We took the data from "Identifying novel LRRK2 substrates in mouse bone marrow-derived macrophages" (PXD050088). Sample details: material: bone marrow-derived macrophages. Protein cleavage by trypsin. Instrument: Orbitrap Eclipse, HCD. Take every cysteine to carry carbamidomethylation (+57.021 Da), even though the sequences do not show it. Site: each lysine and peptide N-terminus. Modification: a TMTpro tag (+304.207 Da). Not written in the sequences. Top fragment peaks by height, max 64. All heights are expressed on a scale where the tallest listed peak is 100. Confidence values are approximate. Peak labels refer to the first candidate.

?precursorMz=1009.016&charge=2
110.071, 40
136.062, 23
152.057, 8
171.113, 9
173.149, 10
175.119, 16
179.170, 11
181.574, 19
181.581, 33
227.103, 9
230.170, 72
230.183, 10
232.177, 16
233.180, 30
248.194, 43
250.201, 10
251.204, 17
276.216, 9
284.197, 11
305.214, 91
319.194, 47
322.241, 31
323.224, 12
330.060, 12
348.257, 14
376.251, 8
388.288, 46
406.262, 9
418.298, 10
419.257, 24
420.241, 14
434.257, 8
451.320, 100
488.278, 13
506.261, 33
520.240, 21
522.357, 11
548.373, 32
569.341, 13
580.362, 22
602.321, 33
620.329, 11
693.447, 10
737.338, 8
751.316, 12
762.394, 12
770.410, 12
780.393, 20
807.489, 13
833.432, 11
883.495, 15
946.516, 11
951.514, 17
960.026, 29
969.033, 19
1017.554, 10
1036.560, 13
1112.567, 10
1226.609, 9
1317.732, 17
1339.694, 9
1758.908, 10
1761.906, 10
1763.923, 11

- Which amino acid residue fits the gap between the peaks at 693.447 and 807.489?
  The gap comes to 114.042. The residue that fits is asparagine (N), residue mass 114.043.

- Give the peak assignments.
  y1	451.320
y2	580.362
y3	693.447
y4	807.489
y6	1036.560
y9	1317.732
b1	419.257
b2-98	488.278
b3-98	602.321
b5-98	770.410
b6-98	883.495
b8-98	1112.567
b9-98	1226.609
b10-98	1339.694
precursor-98^2	960.026
intact tag	305.214

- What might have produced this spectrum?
  1. NS[+79.9663]NPALNDNLEK	almost certain, 99%

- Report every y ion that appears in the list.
  y1, y2, y3, y4, y6 and y9.

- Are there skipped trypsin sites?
  Count: 0.